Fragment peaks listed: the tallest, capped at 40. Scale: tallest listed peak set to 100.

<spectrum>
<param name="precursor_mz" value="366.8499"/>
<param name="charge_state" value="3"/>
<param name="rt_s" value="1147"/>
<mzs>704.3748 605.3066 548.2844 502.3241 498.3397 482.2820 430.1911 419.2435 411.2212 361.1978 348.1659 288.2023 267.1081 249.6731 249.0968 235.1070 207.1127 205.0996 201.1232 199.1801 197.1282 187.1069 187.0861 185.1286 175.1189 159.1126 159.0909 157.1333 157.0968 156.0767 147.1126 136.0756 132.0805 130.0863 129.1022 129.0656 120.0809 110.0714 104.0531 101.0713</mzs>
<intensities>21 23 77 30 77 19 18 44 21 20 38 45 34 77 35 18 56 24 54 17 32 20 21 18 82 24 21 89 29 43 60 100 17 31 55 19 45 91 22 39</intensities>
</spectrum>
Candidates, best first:
- GAEHVADMLR 0.99
Modified residues: none
Elemental formula: C45H75N15O15S
Error: -0.8 ppm
Intensity explained: 24%
Backbone bonds with an ion: 6 of 9
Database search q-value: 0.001
Order taken from the database: G1-A2, E3-H4, A6-D7
Fragment ions: 110.0714 (immonium H), 175.1189 (y1), 288.2023 (y2), 419.2435 (y3), 101.0713 (a2), 605.3066 (y5), 104.0531 (immonium M), 704.3748 (y6), 129.0656 (b2)

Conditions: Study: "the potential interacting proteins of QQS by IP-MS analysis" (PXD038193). Sampled organism(s): Arabidopsis thaliana. The sample: material: anthers; time: flower stage 12-15; genotype: QQS overexpression (35S:QQS-GFP); extract: anti-GFP immunoprecipitation. The sample was digested using trypsin. Spectra from LTQ, fragmentation method HCD.